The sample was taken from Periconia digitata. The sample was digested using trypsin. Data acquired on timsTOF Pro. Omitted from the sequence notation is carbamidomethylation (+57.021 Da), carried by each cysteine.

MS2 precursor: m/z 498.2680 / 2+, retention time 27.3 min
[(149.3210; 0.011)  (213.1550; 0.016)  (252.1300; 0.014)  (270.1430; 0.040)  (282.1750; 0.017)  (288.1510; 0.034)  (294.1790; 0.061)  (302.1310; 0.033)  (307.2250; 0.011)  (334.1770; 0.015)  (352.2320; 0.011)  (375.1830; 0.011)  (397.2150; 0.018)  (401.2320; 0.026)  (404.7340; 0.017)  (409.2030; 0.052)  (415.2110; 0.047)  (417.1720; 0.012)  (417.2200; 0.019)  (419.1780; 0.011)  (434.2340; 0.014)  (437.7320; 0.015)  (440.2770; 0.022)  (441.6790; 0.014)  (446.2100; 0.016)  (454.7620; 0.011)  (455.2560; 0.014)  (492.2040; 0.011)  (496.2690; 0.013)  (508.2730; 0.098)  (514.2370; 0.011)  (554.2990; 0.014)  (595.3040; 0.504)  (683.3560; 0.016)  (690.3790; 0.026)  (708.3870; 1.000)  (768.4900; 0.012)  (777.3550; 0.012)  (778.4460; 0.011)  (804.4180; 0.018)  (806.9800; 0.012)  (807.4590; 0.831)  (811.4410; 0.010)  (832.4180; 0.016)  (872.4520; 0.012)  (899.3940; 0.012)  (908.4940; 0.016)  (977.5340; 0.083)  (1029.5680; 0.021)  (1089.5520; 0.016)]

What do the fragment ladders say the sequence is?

For the precursor at m/z 498.2680 in charge state 2+, the neutral mass is 994.521 Da.

y series (read from the C-terminus; start 19.018, water plus a proton):
y2 294.1790: +275.1612 = a gap (could be F + K, in either order)
y3 409.2030: +115.0240 = D
y4 508.2730: +99.0700 = V
y5 595.3040: +87.0310 = S
y6 708.3870: +113.0830 = L/I
y7 807.4590: +99.0720 = V
y8 908.4940: +101.0350 = T
Mass difference, last y ion to MH+: 87.03 = S

b ladder, starting at 1.007 for a proton, read from the N-terminus:
b? 288.1510: +287.1437 = a gap (could be M + R, or T + W, in either order)
b? 401.2320: +113.0810 = L/I

These steps get as far as STVLSVD{275.1612}, leaving the gaps open. Leu and Ile weigh the same, so both are written L.

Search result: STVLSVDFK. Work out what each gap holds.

275.1612 = FK (calculated 275.163)
The peptide's calculated mass is 994.534 Da.

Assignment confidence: 99%
Peak annotations: 270.14 b3-H2O; 288.15 b3; 294.18 y2; 302.13 internal-SVD; 401.23 b4; 409.20 y3; 454.76 y8++; 508.27 y4; 595.30 y5; 690.38 y6-H2O; 708.39 y6; 807.46 y7; 908.49 y8